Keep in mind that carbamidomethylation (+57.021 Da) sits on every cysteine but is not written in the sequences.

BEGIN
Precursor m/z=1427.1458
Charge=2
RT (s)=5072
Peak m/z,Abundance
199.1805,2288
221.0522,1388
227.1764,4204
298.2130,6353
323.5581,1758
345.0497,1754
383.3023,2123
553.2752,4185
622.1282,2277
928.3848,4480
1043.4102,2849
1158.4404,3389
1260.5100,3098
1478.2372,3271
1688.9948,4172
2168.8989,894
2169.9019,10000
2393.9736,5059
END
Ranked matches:
1) LLAISADPVEANSDWIDDMEDFSGSR 90%
Mods: none; Elemental formula: C122H185N31O46S; Share of listed intensity explained: 59%; Bonds covered: 7 of 25; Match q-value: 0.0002; Source protein: Thioredoxin peroxidase (PRX1, Q5A5A0); Protein's organism: Candida albicans; Order not fixed by the main ion series: I4-D7, P8-I16, M19-D21, F22-R26
Fragment ions: a2 at 199.1805, b2 at 227.1764, b3 at 298.2130, y5 at 553.2752, y8 at 928.3848, y9 at 1043.4102, y10 at 1158.4404, y19 at 2169.9019

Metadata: The analysed material came from Candida albicans. Digestion of the proteins employed trypsin. These spectra were measured on Q Exactive.